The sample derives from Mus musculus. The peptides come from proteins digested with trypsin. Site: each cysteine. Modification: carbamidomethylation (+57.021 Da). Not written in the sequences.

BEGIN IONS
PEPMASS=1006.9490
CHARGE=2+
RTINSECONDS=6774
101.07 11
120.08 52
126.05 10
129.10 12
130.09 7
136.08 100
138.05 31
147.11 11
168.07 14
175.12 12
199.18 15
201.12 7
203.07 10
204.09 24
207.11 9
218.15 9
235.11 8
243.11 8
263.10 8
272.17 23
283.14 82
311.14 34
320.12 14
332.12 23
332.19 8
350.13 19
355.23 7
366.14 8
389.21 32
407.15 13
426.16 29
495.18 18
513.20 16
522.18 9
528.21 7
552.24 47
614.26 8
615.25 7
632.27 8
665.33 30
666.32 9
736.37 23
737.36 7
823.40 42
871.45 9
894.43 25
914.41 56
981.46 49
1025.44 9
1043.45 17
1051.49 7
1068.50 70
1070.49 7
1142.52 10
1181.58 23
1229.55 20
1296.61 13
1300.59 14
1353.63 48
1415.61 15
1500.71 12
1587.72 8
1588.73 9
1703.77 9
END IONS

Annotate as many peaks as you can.
147.11 (y1 +K), 218.15 (y2 +A), 332.19 (y3 +N), 389.21 (y4 +G), 552.24 (y5 +M[Dioxidation]), 665.33 (y6 +I), 736.37 (y7 +A), 823.40 (y8 +S), 894.43 (y9 +A), 981.46 (y10 +S), 1068.50 (y11 +S), 1181.58 (y12 +L), 1296.61 (y13 +D), 1353.63 (y14 +G), 1587.72 (y16 +SF), 311.14 (b2 +YF), 426.16 (b3 +D), 513.20 (b4 +S), 129.10 (y1-18), 130.09 (y1-17), 201.12 (y2-17), 495.18 (b4-18), 283.14 (a2), 203.07 (DS internal), 207.11 (SF-28 internal), 235.11 (SF internal), 243.11 (GNA internal), 263.10 (FD internal), 320.12 (FGD internal), 332.12 (FDS-18 internal), 350.13 (FDS internal), 407.15 (DSFG internal), 120.08 (immonium F), 136.08 (immonium Y), 1588.73 (y16 isotope)

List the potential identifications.
YFDSFGDLSSASAIM[Dioxidation]GNAK
Est. probability: 90%

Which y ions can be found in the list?
y1, y2, y3, y4, y5, y6, y7, y8, y9, y10, y11, y12, y13, y14 and y16.

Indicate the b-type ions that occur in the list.
b2, b3 and b4.